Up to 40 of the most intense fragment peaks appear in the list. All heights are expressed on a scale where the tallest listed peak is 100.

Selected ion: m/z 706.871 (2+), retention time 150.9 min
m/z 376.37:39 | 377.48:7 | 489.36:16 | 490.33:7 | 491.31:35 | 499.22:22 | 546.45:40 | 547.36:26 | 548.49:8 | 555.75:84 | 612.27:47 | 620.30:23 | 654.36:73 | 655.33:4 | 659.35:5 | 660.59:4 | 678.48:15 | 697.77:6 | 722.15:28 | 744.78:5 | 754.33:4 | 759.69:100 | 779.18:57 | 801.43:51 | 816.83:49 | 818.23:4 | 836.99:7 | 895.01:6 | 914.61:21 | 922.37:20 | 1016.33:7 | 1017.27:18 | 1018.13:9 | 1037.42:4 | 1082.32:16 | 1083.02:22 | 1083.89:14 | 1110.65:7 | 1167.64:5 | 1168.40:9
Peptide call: (ac)-MEPVLFYDK(tmt)
Conf.: very strong, 99%
Alternative assignments: none in contention
Modifications: acetylation on the N-terminus and a TMT 6/10/11-plex tag on K9
Matched intensity: 48%
Bond coverage: 7 of 8
Protein: GTP cyclohydrolase II (PAPYR_2624, A0ABQ8USU8)
Taxon: Paratrimastix pyriformis
Neutral mass: 1411.727 Da
Residues the ladder does not order: P3-V4
Fragment annotation:
y1+ 376.37
y1+ isotope 377.48
y2+ 491.31
b4+ 499.22
y7++ 555.75
b5+ 612.27
y8++ 620.30
y3+ 654.36
y3+ isotope 655.33
parent-H2O++ 697.77
y4+ 801.43
y5+ 914.61
b7+ 922.37
b8+ 1037.42
y7+ 1110.65

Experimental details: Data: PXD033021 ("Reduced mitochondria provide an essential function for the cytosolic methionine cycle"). The sample originates from Paratrimastix pyriformis. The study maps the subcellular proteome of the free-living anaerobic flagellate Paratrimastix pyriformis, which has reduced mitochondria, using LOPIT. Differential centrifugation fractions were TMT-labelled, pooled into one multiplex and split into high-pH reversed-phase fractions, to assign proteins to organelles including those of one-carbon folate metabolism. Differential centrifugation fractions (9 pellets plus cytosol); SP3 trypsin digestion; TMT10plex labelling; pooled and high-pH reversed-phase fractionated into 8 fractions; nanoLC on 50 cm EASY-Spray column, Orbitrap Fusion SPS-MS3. Sample details: material: cells; tmt channels: differential centrifugation subcellular fractions (LOPIT). Proteins were subjected to digestion with trypsin. Mass spectrometer: Orbitrap Fusion. Fragmentation method: CID. Expect fragment mass errors of up to 0.5 m/z.